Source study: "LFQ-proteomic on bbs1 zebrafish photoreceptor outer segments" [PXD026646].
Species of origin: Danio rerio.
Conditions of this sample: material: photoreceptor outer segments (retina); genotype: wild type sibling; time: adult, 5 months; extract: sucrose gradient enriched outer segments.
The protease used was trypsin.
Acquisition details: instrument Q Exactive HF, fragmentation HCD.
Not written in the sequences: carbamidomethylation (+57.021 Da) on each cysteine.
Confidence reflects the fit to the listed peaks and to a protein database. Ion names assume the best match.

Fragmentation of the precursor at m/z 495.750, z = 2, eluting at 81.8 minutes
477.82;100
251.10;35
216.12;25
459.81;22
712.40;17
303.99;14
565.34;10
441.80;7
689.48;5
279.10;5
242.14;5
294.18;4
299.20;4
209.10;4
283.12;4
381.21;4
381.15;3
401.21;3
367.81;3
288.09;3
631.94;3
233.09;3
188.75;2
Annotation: a2 (251.10), y6 (712.40), y5 (565.34), b2 (279.10), y2 (294.18), y3 (381.21)
Matches:
  DYFALSFK (very strong, 99%)
Modifications: none
Molecular formula: C49H67N9O13
Explained intensity: 26%
Bond coverage: 4 of 7
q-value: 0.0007
From protein: Band 4.1-like protein 2 isoform X1 (wu:fi46h04, A0AC58I782)
Protein positions: 277-284
Observed mass: 989.485 Da
Order not shown by the fragments: D1-Y2, A4-L5, F7-K8